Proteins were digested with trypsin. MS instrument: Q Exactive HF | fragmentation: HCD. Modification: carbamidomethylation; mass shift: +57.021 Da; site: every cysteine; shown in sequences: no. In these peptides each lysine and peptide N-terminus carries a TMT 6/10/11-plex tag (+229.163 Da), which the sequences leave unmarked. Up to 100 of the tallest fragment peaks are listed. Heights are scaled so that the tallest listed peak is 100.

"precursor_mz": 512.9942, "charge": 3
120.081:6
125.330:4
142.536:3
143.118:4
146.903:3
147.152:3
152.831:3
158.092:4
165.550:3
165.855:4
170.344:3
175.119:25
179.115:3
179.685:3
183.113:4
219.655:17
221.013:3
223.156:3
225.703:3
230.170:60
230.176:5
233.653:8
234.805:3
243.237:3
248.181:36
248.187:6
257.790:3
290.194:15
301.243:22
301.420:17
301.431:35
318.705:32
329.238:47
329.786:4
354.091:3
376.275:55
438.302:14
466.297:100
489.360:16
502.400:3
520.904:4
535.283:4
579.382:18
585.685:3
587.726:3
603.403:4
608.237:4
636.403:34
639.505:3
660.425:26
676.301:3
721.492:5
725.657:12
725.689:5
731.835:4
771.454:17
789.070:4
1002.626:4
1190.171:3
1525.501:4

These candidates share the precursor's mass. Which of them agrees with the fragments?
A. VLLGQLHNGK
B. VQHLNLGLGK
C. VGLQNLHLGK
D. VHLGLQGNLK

VHLGLQGNLK, candidate D.

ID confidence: very strong
Labelled peaks: 376.28 -> y1 | 489.36 -> y2 | 603.40 -> y3 | 660.43 -> y4 | 329.24 -> b1 | 466.30 -> b2 | 233.65 -> b2++ | 579.38 -> b3 | 290.19 -> b3++ | 636.40 -> b4 | 318.71 -> b4++ | 771.45 -> y5-NH3 | 301.24 -> a1 | 438.30 -> a2 | 230.17 -> cleaved tag